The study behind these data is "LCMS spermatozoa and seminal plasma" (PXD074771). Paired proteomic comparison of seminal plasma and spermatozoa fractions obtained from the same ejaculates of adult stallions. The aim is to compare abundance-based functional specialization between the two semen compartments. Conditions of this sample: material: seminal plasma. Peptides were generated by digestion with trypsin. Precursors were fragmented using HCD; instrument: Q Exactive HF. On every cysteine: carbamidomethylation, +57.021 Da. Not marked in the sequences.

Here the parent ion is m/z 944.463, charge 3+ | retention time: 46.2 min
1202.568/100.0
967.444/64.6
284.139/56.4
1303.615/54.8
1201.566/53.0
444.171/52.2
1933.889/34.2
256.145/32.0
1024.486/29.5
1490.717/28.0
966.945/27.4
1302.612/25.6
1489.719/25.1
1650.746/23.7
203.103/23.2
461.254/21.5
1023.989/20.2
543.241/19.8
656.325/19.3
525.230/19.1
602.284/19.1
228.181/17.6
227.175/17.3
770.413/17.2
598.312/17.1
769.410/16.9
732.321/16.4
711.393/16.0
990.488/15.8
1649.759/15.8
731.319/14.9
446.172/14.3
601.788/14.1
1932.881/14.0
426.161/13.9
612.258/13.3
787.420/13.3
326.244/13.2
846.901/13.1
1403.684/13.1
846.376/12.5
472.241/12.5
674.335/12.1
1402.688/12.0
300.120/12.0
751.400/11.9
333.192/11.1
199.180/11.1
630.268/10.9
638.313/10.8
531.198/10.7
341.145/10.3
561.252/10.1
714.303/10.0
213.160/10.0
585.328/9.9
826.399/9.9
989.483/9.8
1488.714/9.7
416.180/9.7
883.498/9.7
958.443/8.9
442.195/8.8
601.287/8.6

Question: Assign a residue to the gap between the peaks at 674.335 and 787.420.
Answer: Gap 113.085: leucine or isoleucine (L/I), residue mass 113.084.

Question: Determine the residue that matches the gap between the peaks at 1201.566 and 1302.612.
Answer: Peak-to-peak difference 101.046; matches threonine (T), residue mass 101.048.

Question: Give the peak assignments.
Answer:
- y2, 333.192
- y4, 461.254
- y5, 598.312
- y6, 711.393
- y8, 989.483
- y10, 1201.566
- y10++, 601.287
- y11, 1302.612
- y13, 1488.714
- b2, 203.103
- b6, 561.252
- b7, 674.335
- b8, 787.420
- b3-H2O, 300.120
- b5-H2O, 444.171
- b6-H2O, 543.241
- b7-H2O, 656.325
- b8-H2O, 769.410
- int. VLL, 326.244
- int. PWCSV, 630.268
- int. PWCSVT, 731.319

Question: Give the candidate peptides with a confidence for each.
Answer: {"TTDGSVLLIPWCSVTPDYDLHGAWK": "99%"}

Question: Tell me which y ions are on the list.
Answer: y2, y4, y5, y6, y8, y10, y11 and y13.